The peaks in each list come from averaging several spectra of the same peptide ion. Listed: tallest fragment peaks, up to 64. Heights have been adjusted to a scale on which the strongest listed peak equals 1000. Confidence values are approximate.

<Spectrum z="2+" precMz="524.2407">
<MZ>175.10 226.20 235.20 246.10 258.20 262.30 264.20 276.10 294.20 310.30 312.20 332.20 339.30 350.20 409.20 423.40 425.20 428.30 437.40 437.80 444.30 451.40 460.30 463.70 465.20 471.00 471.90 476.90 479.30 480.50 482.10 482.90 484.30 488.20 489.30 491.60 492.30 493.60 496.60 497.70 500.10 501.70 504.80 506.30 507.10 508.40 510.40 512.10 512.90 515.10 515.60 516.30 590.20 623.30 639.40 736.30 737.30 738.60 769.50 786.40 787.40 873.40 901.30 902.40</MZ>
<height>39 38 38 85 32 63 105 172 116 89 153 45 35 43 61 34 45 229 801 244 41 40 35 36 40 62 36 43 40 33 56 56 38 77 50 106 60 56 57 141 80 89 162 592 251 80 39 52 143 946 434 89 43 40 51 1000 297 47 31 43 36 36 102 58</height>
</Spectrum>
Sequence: SSHPDVYDK
Probability correct: 99%
Runners-up: none
Chemical formula: C45H66N12O17
Theoretical neutral mass: 1046.4669 Da
Intensity explained: 56%
Order not shown by the fragments: D5-V6
Peak assignments: 262.30 is y2, 425.20 is y3, 639.40 is y5, 736.30 is y6, 437.40 is y7^2, 175.10 is b2, 312.20 is b3, 409.20 is b4, 623.30 is b6, 786.40 is b7, 901.30 is b8, 428.30 is y7-18^2, 294.20 is b3-18, 506.30 is b5-18 or y4-18, 515.10 is precursor-18^2, 737.30 is y6 iso1, 902.40 is b8 iso1

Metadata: The sample material stems from Schizosaccharomyces pombe. The spectra were recorded with CID fragmentation. MS2 resolution: low (0.5 m/z tolerance).